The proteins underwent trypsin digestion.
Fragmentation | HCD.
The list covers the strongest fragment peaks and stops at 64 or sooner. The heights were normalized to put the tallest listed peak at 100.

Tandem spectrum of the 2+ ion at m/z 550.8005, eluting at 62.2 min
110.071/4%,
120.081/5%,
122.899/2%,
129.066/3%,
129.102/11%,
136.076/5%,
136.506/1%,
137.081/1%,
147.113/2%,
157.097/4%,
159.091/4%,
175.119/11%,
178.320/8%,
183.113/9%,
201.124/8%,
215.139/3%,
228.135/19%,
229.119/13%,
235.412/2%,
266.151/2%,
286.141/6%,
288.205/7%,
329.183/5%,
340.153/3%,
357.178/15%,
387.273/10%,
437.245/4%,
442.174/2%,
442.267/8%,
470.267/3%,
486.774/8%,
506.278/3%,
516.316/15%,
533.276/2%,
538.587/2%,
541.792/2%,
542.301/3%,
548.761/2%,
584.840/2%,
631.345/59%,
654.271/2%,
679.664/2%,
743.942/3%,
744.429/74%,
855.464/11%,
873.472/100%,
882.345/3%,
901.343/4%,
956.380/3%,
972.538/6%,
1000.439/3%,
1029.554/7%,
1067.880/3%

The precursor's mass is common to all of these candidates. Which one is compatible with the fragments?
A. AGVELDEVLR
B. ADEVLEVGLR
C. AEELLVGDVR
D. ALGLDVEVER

Answer: A
b and y ions matched to peaks: 14 for A, 3 for B, 2 for C and 4 for D.

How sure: 99%
Ions assigned: 873.472: y7 | 744.429: y6 | 631.345: y5 | 228.135: b3 | 516.316: y4 | 357.178: b4 | 229.119: int VE | 175.119: y1 | 855.464: y7-H2O | 129.102: int GV-CO | 387.273: y3 | 442.267: a5 | 201.124: int VE-CO | 486.774: y8²⁺ | 288.205: y2 | 1029.554: y9 | 286.141: int GVE | 972.538: y8 | 329.183: a4 | 157.097: int GV | 129.066: b2 | 470.267: b5 | 506.278: y9-H2O²⁺